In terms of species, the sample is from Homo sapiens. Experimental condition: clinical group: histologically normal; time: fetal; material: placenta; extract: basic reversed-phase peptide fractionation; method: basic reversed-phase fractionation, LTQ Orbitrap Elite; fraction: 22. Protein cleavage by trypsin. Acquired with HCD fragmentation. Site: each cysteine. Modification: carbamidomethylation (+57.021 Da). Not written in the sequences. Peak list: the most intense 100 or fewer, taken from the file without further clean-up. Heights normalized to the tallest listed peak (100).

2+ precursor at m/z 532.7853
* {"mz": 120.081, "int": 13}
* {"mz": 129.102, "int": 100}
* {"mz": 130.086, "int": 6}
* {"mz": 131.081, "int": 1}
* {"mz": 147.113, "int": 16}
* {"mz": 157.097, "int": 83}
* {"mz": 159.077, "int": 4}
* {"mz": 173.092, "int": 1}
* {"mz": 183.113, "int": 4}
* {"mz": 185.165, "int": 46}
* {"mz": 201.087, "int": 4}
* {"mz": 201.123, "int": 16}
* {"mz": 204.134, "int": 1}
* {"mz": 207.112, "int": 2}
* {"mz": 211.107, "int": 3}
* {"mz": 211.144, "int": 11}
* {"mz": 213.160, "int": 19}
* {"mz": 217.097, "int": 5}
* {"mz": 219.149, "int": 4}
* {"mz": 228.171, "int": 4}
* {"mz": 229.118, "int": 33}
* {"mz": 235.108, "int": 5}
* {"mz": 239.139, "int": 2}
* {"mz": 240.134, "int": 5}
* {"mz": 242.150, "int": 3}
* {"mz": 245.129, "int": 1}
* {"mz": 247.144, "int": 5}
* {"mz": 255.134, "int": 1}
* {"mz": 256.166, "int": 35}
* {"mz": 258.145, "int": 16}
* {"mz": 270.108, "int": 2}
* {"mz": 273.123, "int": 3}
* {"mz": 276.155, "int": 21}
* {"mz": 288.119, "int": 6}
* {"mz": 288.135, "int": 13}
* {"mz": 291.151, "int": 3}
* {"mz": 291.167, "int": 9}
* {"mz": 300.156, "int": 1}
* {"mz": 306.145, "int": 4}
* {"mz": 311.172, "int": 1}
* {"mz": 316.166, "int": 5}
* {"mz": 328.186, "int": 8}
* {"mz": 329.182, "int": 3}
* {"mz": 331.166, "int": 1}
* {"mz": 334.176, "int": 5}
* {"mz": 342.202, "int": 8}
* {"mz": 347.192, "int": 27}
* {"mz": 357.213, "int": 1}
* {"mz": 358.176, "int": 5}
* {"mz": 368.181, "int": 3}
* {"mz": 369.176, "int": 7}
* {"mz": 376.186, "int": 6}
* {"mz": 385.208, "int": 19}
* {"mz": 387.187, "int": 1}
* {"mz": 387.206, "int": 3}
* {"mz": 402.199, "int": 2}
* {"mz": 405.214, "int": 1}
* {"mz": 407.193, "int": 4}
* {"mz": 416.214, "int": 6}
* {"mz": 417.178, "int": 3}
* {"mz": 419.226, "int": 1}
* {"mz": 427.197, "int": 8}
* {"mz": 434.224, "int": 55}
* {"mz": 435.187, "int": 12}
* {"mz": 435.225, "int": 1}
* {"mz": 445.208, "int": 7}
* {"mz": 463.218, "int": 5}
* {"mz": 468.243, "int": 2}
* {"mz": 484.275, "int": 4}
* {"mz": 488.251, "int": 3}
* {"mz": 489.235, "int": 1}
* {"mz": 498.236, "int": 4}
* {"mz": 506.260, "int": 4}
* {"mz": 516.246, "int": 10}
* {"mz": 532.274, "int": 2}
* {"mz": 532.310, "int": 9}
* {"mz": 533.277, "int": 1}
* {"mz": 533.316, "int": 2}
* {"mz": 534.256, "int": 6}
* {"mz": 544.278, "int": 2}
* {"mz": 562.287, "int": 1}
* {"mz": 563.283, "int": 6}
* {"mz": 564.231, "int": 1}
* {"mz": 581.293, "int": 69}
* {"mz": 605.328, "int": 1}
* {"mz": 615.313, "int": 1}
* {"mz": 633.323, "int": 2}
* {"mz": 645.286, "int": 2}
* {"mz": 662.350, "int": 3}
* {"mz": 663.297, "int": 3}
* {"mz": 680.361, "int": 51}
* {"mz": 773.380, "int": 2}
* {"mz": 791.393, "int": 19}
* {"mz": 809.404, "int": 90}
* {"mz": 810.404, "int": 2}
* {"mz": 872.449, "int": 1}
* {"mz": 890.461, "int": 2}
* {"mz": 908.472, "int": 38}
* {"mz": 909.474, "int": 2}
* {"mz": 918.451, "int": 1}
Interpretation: [Carbamyl]-LVEVFSAEK
Chance of being right: 99%
PTMs: carbamylation on the N-terminus
Precursor error: +1.0 ppm
Bonds covered: 8 of 8
Protein match: Calpain-6 (CAPN6, Q9Y6Q1)
Protein's organism: Homo sapiens
Neutral mass: 1063.556 Da
Order taken from the database: none
What each peak is: imm F = 120.081, a1 = 129.102, y1-NH3 = 130.086, internal SA-CO = 131.081, y1 = 147.113, b1 = 157.097, internal SA = 159.077, internal AE-CO = 173.092, internal AE = 201.087, internal VE-CO = 201.123, internal FS-CO = 207.112, internal VE-H2O = 211.107, internal FS-H2O = 217.097, internal VF-CO = 219.149, a2 = 228.171, internal VE = 229.118, internal FS = 235.108, internal VF = 247.144, b2 = 256.166, y2-H2O = 258.145, internal SAE-H2O = 270.108, y2 = 276.155, internal SAE = 288.119, internal FSA-H2O = 288.135, y5++ = 291.151, internal FSA = 306.145, internal VFS-H2O = 316.166, internal VEV = 328.186, y3-H2O = 329.182, internal VFS = 334.176, y3 = 347.192, a3 = 357.213, internal EVF-H2O = 358.176, internal EVF = 376.186, b3 = 385.208, internal VFSA = 405.214, y4-H2O = 416.214, y4 = 434.224, internal FSAE = 435.187, y4 isotope = 435.225, internal EVFS = 463.218, b4 = 484.275, y5-H2O = 563.283, y5 = 581.293, y6-H2O = 662.350, y6 = 680.361, y7-H2O = 791.393, y7 = 809.404, y7 isotope = 810.404, y8-H2O = 890.461, y8 = 908.472, y8 isotope = 909.474, b8 = 918.451